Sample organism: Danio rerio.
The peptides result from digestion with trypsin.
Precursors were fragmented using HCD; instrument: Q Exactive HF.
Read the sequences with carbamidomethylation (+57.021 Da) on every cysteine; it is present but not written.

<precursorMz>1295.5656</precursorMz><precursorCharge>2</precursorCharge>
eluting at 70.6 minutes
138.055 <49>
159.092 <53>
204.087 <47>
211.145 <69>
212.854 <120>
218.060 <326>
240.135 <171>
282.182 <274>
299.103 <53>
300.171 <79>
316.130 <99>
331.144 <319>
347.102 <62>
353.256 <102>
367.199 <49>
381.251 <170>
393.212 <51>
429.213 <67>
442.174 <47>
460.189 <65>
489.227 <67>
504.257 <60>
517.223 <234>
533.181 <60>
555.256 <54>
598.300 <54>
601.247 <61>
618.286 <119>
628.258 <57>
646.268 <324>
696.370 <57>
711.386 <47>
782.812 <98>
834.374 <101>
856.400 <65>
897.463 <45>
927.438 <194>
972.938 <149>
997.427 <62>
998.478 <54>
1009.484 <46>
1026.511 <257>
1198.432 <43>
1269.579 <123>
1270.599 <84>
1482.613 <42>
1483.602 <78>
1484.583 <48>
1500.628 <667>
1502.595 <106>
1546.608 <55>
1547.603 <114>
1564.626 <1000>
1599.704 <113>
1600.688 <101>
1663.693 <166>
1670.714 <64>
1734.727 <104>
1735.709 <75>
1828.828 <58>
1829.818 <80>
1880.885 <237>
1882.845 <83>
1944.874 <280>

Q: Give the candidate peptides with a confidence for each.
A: GCIWEPLAVPM[+15.9949]CYYSENHGYK
Reliability: almost certain

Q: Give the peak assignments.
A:
immonium W	159.092
int. PL	211.145
b2	218.060
int. PLA	282.182
int. IW	300.171
int. WE	316.130
b3	331.144
y3	367.199
int. PLAV	381.251
int. IWE	429.213
a4	489.227
y4	504.257
b4	517.223
b5-H2O	628.258
b5	646.268
y12 2+	782.812
y7	834.374
b7	856.400
b8	927.438
y16 2+	972.938
b9	1026.511
b11	1270.599
y12-CH4SO	1500.628
y12-H2O	1546.608
y12-NH3	1547.603
y12	1564.626
y13	1663.693
y14	1734.727
y15-H2O	1829.818
y16	1944.874